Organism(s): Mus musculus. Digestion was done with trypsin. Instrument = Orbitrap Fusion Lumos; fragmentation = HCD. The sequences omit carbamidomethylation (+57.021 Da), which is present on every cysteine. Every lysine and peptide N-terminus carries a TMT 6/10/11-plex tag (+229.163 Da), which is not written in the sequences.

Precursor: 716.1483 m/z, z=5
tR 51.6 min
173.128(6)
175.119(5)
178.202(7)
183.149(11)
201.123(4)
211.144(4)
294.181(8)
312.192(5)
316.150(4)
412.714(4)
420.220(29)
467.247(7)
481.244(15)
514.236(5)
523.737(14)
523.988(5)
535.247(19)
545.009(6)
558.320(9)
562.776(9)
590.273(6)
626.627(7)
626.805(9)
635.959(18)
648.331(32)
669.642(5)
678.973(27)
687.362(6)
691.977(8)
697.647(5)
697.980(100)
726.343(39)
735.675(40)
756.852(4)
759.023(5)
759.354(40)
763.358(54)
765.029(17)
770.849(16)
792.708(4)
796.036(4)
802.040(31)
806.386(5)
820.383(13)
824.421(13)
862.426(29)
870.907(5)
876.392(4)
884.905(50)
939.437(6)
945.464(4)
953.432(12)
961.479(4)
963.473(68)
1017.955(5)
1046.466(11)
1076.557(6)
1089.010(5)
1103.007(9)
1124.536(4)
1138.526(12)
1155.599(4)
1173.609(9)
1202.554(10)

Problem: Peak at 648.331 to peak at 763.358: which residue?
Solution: The observed gap, 115.027, agrees with the residue mass of aspartate (D), 115.027.

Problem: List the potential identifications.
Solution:
1) RGDEHHYQCQVEHEGLAQPLTVDLDSSAR - high

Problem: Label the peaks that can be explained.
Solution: 173.128 -> internal TV-CO; 175.119 -> y_1; 183.149 -> internal PL-CO; 201.123 -> internal TV; 211.144 -> internal PL; 294.181 -> internal PLT-H2O; 312.192 -> internal PLT; 316.150 -> internal TVD; 412.714 -> b_5++; 420.220 -> y_4; 481.244 -> b_6++; 514.236 -> b_10+++; 535.247 -> y_5; 558.320 -> b_3; 562.776 -> b_7++; 590.273 -> b_12+++; 626.805 -> b_8++; 635.959 -> b_13+++; 648.331 -> y_6; 678.973 -> b_14+++; 687.362 -> b_4; 697.980 -> b_15+++; 735.675 -> b_16+++; 759.354 -> b_17+++; 763.358 -> y_7; 770.849 -> b_10++; 802.040 -> b_18+++; 820.383 -> b_11++; 824.421 -> b_5; 862.426 -> y_8; 876.392 -> b_12-NH3++; 884.905 -> b_12++; 945.464 -> y_9-H2O; 953.432 -> b_13++; 961.479 -> b_6; 963.473 -> y_9; 1017.955 -> b_14++; 1046.466 -> b_15++; 1076.557 -> y_10; 1103.007 -> b_16++; 1124.536 -> b_7; 1138.526 -> b_17++; 1155.599 -> y_11-H2O; 1173.609 -> y_11; 1202.554 -> b_18++

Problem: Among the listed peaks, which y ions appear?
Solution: y1, y4, y5, y6, y7, y8, y9, y10 and y11.